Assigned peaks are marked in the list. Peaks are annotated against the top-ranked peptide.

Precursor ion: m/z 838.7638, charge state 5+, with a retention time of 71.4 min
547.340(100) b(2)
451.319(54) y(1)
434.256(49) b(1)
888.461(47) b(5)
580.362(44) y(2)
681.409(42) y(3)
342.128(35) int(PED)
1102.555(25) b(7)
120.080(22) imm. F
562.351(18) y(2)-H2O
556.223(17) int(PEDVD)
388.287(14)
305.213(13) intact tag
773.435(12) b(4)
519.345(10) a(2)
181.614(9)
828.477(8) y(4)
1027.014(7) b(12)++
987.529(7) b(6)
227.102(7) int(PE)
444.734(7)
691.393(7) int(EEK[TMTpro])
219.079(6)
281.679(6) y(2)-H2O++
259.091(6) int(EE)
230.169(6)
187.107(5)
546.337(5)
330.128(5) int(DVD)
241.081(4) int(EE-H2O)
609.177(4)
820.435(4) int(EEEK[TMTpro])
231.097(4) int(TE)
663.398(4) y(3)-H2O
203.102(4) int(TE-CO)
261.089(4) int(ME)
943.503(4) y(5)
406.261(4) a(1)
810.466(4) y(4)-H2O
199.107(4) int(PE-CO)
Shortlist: {"[TMTpro]-EIPEDVDMEEEK[TMTpro]ES[Phospho]EDS[Phospho]DEENDFTEK[TMTpro]": "90%"}
Mods: a TMTpro tag on the N-terminus, a TMTpro tag on K12, phosphorylation on S14, phosphorylation on S17 and a TMTpro tag on K26
Precursor mass error: -0.3 ppm
Bond coverage: 12 of 25
Source protein: WD repeat-containing protein 75 (WDR75, Q8IWA0)
Position in protein: 766-791
Protein's organism: Homo sapiens
Measured neutral mass: 4188.783 Da
Residues the ladder does not order: P3-E4, M8-K12, E13-N21

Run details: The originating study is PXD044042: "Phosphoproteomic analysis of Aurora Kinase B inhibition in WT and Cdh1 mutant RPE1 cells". Biological source: Homo sapiens. Conditions of this sample: strain: RPE1; material: cells; tmt mix: wild type and Cdh1 mutant, barasertib and untreated. enzyme=trypsin. The instrument in this experiment was Orbitrap Eclipse; ions were fragmented by HCD.